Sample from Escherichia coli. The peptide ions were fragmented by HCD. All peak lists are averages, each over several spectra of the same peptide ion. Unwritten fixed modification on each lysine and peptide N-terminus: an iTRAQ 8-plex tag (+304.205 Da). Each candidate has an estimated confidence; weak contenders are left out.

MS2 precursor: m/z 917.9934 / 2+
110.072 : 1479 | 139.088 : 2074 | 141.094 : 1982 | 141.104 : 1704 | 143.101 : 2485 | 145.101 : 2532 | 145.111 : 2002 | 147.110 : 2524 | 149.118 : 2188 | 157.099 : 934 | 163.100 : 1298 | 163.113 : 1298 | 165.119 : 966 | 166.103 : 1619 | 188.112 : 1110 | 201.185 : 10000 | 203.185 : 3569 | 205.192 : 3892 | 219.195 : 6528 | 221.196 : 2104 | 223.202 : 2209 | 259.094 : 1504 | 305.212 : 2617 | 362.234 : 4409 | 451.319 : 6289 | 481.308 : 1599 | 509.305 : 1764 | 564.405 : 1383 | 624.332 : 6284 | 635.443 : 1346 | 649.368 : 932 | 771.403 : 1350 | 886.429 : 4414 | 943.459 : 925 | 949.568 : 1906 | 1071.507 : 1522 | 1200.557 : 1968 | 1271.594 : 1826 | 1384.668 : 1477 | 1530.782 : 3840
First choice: GFDFDGQEALK
Conf.: almost certain, 99%
Other candidates: none in contention
Elemental formula: C69[13C]14H127N19[15N]2O25
From protein: Molybdopterin-synthase adenylyltransferase (moeB, P12282)
Position in protein: 20-30
Fragment matches: 451.319 -> y1, 564.405 -> y2, 635.443 -> y3, 949.568 -> y6, 362.234 -> b1, 509.305 -> b2, 624.332 -> b3, 771.403 -> b4, 886.429 -> b5, 943.459 -> b6, 1071.507 -> b7, 1200.557 -> b8, 1271.594 -> b9, 1384.668 -> b10, 481.308 -> a2, 305.212 -> whole tag